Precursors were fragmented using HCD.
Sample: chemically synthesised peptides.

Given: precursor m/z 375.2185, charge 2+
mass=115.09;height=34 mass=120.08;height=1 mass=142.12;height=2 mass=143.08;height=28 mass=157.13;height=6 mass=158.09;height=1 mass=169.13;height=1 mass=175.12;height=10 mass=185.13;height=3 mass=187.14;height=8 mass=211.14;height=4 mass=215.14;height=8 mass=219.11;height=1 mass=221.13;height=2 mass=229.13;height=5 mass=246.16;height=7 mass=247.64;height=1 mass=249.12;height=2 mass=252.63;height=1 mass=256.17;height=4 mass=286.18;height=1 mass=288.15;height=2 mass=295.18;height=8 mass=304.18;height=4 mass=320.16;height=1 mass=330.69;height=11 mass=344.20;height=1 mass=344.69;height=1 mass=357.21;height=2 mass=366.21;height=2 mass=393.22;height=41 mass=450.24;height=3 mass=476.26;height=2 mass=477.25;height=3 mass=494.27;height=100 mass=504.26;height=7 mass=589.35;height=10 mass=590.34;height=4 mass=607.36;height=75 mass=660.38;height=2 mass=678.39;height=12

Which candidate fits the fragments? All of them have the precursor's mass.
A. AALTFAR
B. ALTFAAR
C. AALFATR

AALTFAR, option A.

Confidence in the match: 0.99
Peak identities: [(175.12, "y1"), (246.16, "y2"), (393.22, "y3"), (494.27, "y4"), (247.64, "y4++"), (607.36, "y5"), (304.18, "y5++"), (678.39, "y6"), (143.08, "b2"), (256.17, "b3"), (357.21, "b4"), (158.09, "y1-NH3"), (229.13, "y2-NH3"), (476.26, "y4-H2O"), (477.25, "y4-NH3"), (589.35, "y5-H2O"), (295.18, "y5-H2O++"), (660.38, "y6-H2O"), (330.69, "y6-H2O++"), (115.09, "a2"), (366.21, "p-H2O++"), (157.13, "int. AL-CO"), (185.13, "int. AL"), (187.14, "int. LT-CO"), (215.14, "int. LT"), (219.11, "int. FA"), (221.13, "int. TF-CO"), (249.12, "int. TF"), (286.18, "int. ALT"), (320.16, "int. TFA"), (120.08, "immonium F")]